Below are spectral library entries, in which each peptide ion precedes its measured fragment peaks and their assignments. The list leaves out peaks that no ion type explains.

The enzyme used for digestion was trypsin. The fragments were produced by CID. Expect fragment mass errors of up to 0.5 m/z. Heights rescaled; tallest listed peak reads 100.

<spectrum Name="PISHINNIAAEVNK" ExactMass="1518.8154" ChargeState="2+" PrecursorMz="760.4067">
<mz>261.21 360.26 435.18 489.35 520.32 534.27 548.30 549.34 560.37 611.98 631.40 632.30 655.41 662.48 711.93 751.30 776.46 858.31 859.25 889.37 890.49 960.38 961.35 972.35 973.44 1031.36 1032.53 1085.51 1160.68 1161.67 1222.66 1259.51 1260.63 1309.54 1373.53</mz>
<intensity>13 14 11 14 8 20 20 4 15 28 24 4 100 9 10 83 11 14 4 20 5 23 3 40 10 19 7 30 34 5 11 36 4 12 7</intensity>
<ann>"y2" "y3" "b4" "y4" "a5" "y10-H2O++" "b5" "b5 isotope" "y5" "y11++" "y6" "y6 isotope" "y12++" "b6" "y13++" "precursor-H2O++" "b7" "y8" "y8 isotope" "b8" "b8 isotope" "b9" "b9 isotope" "y9" "y9 isotope" "b10" "b10 isotope" "y10" "b11" "b11 isotope" "y11" "b12" "b12 isotope" "y12" "b13"</ann>
</spectrum>
Conf.: probable, 90%

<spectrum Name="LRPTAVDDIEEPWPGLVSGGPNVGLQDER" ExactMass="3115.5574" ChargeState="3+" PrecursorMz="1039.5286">
<mz>514.29 614.77 717.36 718.48 753.46 761.86 798.14 816.42 817.60 868.45 869.43 895.66 939.69 945.15 988.61 1004.12 1017.16 1027.44 1028.49 1068.32 1084.57 1085.58 1110.48 1125.14 1141.53 1142.66 1182.53 1200.43 1228.55 1229.51 1239.60 1240.55 1285.99 1327.54 1328.58 1349.75 1407.36 1424.40 1471.82 1497.74 1522.58 1523.61 1594.79 1595.82 1888.86</mz>
<intensity>3 4 39 9 9 11 100 4 3 6 4 20 44 53 27 14 22 16 6 8 11 8 9 9 19 8 5 26 34 20 24 11 12 14 6 11 17 12 8 2 34 28 17 6 3</intensity>
<ann>"y9++" "y12++" "y6" "y6 isotope" "b7" "b13++" "y16++" "y7" "y7 isotope" "b8" "b8 isotope" "b16++" "y18++" "b17++" "b18++" "y19++" "b19++" "y9" "y9 isotope" "y20++" "y10" "y10 isotope" "b10" "y21++" "y11" "y11 isotope" "y22++" "b23++" "y12" "y12 isotope" "b11" "b11 isotope" "b25++" "y13" "y13 isotope" "b26++" "b27++" "y27++" "b28++" "y15" "b13" "b13 isotope" "y16" "y16 isotope" "b17"</ann>
</spectrum>
Conf.: secure, 99%